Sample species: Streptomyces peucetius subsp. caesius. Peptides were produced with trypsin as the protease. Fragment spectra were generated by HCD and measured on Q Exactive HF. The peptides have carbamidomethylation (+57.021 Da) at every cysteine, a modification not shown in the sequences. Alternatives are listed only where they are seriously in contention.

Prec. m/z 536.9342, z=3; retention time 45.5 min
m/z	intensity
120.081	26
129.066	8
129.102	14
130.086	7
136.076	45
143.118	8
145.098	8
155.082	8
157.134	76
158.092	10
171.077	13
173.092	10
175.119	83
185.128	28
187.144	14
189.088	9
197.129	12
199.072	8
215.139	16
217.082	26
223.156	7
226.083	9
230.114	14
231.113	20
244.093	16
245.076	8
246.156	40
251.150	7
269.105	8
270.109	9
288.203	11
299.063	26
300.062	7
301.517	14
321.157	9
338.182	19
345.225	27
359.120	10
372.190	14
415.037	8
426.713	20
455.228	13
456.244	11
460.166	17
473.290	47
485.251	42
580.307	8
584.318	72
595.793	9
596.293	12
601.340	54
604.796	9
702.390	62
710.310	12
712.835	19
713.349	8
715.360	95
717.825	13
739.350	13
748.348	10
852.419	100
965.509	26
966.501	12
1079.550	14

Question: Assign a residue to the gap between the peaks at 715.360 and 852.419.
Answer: Spacing 137.059 -> histidine (H), residue mass 137.059.

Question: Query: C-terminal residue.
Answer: The residue is arginine (R).

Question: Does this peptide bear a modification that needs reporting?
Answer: No reportable modification.

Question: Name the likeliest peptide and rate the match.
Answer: IATDENLHMVFYR
Probability correct: 0.99
Other contenders: none close

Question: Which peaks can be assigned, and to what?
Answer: 852.419 y6+, 715.360 y5+, 175.119 y1+, 157.134 a2+, 584.318 y4+, 136.076 immonium Y, 485.251 y3+, 185.128 b2+, 965.509 y7+, 120.081 immonium F, 217.082 TD internal, 426.713 y6++, 712.835 y11++, 338.182 y2+, 460.166 TDEN internal, 244.093 EN internal, 1079.550 y8+, 596.293 y9-H2O++ iso1, 359.120 DEN internal, 158.092 y1-NH3+, 173.092 AT internal, 748.348 y12++, 321.157 y2-NH3+, 189.088 TD-CO internal, 226.083 EN-H2O internal, 595.793 y9-H2O++, 604.796 y9++, 245.076 DE internal, 269.105 HM internal, 199.072 TD-H2O internal, 145.098 AT-CO internal, 155.082 AT-H2O internal, 251.150 LH internal, 223.156 LH-CO internal

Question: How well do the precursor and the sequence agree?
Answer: The theoretical m/z is 536.9328, which gives an error of +2.6 ppm.

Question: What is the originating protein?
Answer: Acyl-ACP desaturase (OGH68_32470, A0ABY6III7), residues 197 to 209.

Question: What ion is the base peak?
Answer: The ion observed at m/z 852.419 is y6+. It represents the last 6 residues (HMVFYR), charge 1+.

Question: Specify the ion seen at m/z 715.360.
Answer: m/z 715.360 represents y5+, namely the last 5 residues (MVFYR), charge 1+.